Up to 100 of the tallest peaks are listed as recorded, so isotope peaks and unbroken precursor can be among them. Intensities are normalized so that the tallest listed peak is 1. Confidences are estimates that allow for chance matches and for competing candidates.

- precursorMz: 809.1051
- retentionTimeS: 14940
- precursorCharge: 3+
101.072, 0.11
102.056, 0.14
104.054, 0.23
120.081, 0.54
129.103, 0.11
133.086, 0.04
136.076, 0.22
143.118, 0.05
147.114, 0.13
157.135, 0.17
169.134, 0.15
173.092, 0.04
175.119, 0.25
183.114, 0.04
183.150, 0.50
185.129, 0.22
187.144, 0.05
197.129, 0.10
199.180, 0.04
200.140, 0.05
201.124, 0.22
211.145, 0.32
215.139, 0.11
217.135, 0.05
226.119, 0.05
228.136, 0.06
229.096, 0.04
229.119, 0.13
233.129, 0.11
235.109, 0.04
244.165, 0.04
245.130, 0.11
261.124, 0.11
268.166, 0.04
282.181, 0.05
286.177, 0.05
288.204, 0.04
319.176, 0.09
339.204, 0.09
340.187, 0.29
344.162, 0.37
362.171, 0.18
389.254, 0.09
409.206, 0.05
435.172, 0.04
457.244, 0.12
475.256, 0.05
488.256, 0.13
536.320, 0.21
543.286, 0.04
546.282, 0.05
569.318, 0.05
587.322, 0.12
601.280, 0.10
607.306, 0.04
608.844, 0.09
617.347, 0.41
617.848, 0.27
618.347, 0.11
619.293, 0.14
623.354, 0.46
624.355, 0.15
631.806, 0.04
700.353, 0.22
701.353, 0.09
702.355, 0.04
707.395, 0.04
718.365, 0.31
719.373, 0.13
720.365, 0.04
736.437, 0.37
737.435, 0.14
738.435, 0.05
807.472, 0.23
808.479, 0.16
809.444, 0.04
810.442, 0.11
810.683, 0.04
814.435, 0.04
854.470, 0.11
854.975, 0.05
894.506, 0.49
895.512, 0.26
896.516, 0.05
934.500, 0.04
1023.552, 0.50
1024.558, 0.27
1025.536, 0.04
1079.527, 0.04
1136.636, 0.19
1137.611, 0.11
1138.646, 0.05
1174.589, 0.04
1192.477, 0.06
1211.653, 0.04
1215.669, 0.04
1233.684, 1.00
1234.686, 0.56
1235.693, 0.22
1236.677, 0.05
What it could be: {"LATAMMVPYTLPLESALSFTIR": "high, 99%"}
Mods: none
Precursor mass error: +5.7 ppm
Bonds covered: 17 of 21
Source protein: Patatin-like phospholipase domain-containing protein 2 (PNPLA2, Q96AD5)
Organism: Homo sapiens
Stretches of unproven order: L1-A2, A4-M5, P8-T10
Interpreted peaks:
102.056: imm. E
104.054: imm. M
120.081: imm. F
136.076: imm. Y
157.135: a(2)
169.134: internal-VP-28
173.092: internal-AT
175.119: y(1)
183.114: internal-LS-18
183.150: internal-LP-28
185.129: b(2)
187.144: internal-TL-28
197.129: internal-VP
201.124: internal-LS
211.145: internal-LP
215.139: internal-TL
233.129: internal-PY-28
235.109: internal-SF
261.124: internal-PY
268.166: b(3)-18
286.177: b(3)
288.204: y(2)
339.204: b(4)-18
340.187: internal-PLE
344.162: internal-PYT-18
362.171: internal-PYT
389.254: y(3)
435.172: internal-TAMM
475.256: internal-PYTL
488.256: b(5)
536.320: y(4)
601.280: b(6)-18
617.347: y(11)^2
617.848: y(11)^2 M+1
618.347: y(11)^2 M+2
619.293: b(6)
623.354: y(5)
624.355: y(5) M+1
700.353: b(7)-18
701.353: b(7)-18 M+1
702.355: b(7)-18 M+2
718.365: b(7)
719.373: b(7) M+1
736.437: y(6)
737.435: y(6) M+1
738.435: y(6) M+2
807.472: y(7)
808.479: y(7) M+1
854.470: y(15)^2
854.975: y(15)^2 M+1
894.506: y(8)
895.512: y(8) M+1
896.516: y(8) M+2
1023.552: y(9)
1024.558: y(9) M+1
1079.527: b(10)
1136.636: y(10)
1215.669: y(11)-18
1233.684: y(11)
1234.686: y(11) M+1
1235.693: y(11) M+2

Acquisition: The specimen is from Homo sapiens. Experimental condition: material: cell line; strain: TOV112D. The enzyme used for digestion was trypsin. The fragments were produced by HCD.